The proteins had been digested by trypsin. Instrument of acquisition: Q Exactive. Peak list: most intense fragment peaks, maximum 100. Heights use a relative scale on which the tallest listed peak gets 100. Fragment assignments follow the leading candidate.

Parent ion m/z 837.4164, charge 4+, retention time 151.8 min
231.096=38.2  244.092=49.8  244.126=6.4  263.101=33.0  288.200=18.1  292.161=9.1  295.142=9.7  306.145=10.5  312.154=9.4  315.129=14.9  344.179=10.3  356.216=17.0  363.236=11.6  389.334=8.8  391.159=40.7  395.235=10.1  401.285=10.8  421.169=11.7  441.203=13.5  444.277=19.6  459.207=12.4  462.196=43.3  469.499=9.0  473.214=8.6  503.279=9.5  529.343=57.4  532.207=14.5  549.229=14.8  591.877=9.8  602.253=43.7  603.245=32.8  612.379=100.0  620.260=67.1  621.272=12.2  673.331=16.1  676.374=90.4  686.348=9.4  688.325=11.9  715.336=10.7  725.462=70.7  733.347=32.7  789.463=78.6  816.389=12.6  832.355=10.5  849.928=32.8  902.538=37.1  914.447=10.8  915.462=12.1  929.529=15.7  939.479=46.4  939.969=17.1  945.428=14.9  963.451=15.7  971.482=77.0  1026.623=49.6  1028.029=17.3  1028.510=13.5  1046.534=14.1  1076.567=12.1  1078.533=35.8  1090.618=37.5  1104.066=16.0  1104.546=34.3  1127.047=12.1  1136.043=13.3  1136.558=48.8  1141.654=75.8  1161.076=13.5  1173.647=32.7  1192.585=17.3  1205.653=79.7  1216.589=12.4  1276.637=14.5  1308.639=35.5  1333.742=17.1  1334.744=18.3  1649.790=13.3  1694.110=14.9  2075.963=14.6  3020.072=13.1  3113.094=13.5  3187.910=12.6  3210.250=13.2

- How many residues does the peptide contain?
  A total of 29 residues.

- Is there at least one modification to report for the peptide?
  Yes. Reportable: oxidation on M25.

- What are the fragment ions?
  231.096  internal TE
244.092  internal DQ
244.126  internal KD
263.101  internal FD
288.200  y2
306.145  b3
315.129  internal DQA
344.179  internal ITE
363.236  y6-CH4SO^2
391.159  internal FDQ
395.235  y6^2
401.285  y3
421.169  b4
459.207  internal TELD
462.196  internal AFDQ
529.343  y4
532.207  b5-NH3
549.229  b5
602.253  b6-H2O
603.245  b6-NH3
612.379  y5-CH4SO
620.260  b6
676.374  y5
715.336  b7-H2O
725.462  y6-CH4SO
733.347  b7
789.463  y6
816.389  b8-H2O
849.928  y14^2
902.538  y7
914.447  y15^2
939.479  y16-CH4SO^2
945.428  b9-H2O
963.451  b9
971.482  y16^2
1026.623  y9-CH4SO
1028.029  y17^2
1078.533  y18^2
1090.618  y9
1127.047  y19-H2O^2
1136.043  y19^2
1141.654  y10-CH4SO
1192.585  y20^2
1205.653  y10
1333.742  y11
1334.744  y11 M+1

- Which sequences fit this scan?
  SAFDQAITELDTLNEDSYKDSTLIM[+15.9949]QLLR
Confidence in the match: 99%

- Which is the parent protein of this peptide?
  YWHAB_Q_Z (MEDL_691, A0A8S3PR18), residues 209 to 237.

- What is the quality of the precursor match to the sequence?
  Using the theoretical m/z of 837.4144, one obtains an error of +2.4 ppm.

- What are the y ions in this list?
  y2, y3, y4, y5, y6, y7, y9, y10, y11, y14, y15, y16, y17, y18, y19 and y20.

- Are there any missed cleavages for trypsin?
  Cleavage did not occur after K19; the total is 1.